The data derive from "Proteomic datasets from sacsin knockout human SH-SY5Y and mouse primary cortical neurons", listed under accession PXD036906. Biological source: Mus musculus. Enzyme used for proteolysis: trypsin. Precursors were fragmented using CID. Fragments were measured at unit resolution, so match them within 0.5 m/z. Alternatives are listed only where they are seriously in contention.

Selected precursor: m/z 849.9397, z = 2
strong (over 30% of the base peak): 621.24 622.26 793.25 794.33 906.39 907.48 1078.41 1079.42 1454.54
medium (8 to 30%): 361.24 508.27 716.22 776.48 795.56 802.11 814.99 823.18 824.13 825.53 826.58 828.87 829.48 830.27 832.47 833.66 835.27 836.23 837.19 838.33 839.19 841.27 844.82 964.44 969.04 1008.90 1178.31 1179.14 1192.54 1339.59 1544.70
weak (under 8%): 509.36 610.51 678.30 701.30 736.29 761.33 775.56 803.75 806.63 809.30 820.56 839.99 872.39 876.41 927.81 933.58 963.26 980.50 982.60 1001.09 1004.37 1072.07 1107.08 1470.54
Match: (tmt)-MFLGDAVDVFEAR
Confidence in the match: 99%
Molecular formula: C74[13C]4H120N17[15N]O22S
Precursor mass error: -0.1 ppm
Matched intensity: 29%
Stretches of unproven order: D8-R13
Peak assignments:
- 621.24: y5+ or b3+
- 1078.41: y10+
- 793.25: b5+
- 906.39: y8+
- 508.27: b2+
- 835.27: y7+
- 361.24: b1+
- 836.23: y7+ isotope
- 678.30: b4+
- 736.29: y6+
- 509.36: b2+ isotope
- 1004.37: y9-NH3+